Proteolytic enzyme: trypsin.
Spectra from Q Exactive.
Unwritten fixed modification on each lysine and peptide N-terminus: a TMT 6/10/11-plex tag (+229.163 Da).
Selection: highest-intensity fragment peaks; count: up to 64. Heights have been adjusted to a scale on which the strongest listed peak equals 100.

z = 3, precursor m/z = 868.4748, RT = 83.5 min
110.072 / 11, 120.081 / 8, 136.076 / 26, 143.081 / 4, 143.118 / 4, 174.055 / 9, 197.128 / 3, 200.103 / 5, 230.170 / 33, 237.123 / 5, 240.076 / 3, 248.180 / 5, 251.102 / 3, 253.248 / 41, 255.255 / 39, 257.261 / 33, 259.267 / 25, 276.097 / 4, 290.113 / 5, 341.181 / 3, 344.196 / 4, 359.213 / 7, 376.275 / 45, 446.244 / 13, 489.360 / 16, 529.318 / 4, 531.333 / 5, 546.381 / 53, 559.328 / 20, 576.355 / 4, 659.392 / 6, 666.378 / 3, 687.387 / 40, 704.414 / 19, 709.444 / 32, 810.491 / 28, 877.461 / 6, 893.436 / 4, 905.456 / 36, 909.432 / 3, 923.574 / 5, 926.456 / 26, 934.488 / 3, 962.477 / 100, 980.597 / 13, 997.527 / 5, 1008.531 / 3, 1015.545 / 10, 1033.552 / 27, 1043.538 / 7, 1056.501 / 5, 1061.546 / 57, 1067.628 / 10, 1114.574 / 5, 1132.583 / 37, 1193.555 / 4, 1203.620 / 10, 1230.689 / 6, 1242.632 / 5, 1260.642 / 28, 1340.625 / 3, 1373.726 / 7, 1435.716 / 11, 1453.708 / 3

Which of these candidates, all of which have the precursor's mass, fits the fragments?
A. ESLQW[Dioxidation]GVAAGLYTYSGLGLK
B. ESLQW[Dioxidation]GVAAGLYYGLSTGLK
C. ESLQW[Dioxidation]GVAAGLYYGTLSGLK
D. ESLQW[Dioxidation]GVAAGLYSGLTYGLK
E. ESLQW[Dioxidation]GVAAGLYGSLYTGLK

Candidate D: ESLQW[Dioxidation]GVAAGLYSGLTYGLK.

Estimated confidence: 0.90
Fragment matches: [(962.477, "b6"), (1061.546, "b7"), (546.381, "y3"), (376.275, "y1"), (687.387, "b4"), (1132.583, "b8"), (905.456, "b5"), (230.170, "intact tag"), (709.444, "y4"), (1260.642, "b10"), (810.491, "y5"), (1033.552, "a7"), (136.076, "immonium Y"), (559.328, "b3"), (489.360, "y2"), (446.244, "b2"), (980.597, "y7"), (1067.628, "y8"), (1203.620, "b9"), (1043.538, "b7-18"), (359.213, "b1"), (1373.726, "b11"), (877.461, "a5"), (1230.689, "y9"), (659.392, "a4"), (200.103, "int. AAG"), (923.574, "y6"), (531.333, "a3"), (1114.574, "b8-18"), (1242.632, "b10-18"), (276.097, "int. W[Dioxidation]G"), (143.081, "int. AA"), (934.488, "a6"), (251.102, "int. YS")]